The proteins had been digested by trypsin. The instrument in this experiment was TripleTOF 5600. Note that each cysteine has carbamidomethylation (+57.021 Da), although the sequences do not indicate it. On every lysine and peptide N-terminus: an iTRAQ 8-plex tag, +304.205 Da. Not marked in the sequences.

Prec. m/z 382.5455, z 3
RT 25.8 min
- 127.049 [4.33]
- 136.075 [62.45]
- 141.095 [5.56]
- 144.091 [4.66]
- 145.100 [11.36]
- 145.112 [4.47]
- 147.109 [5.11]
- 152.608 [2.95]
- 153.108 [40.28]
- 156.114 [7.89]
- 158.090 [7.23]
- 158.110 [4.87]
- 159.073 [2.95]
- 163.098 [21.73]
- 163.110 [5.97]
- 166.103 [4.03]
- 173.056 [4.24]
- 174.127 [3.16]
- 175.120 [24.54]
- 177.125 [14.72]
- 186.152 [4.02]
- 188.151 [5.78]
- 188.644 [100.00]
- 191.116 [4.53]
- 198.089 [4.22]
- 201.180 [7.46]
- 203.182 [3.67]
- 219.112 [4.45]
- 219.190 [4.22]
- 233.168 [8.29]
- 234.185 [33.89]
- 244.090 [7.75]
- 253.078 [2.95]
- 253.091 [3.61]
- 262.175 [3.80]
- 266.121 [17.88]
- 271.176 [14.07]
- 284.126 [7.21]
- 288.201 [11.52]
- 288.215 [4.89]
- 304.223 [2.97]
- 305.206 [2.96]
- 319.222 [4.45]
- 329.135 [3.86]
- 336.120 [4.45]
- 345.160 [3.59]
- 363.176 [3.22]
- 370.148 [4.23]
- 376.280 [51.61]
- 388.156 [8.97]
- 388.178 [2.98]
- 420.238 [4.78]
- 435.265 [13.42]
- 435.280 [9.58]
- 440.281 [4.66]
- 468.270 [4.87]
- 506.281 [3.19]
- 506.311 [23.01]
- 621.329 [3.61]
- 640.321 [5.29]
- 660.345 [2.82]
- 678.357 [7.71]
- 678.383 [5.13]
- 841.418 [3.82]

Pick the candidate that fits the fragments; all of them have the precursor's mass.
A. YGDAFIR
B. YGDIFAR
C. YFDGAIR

A
How many b and y ions match? 8 for A, 6 for B and 4 for C.

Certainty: 99%
What each peak is:
136.075: immonium Y
158.090: y1-NH3
175.120: y1
244.090: internal GDA
271.176: y2-NH3
288.201: y2
435.265: y3
440.281: a1
468.270: b1
506.311: y4
621.329: y5
640.321: b3
660.345: y6-H2O
678.357: y6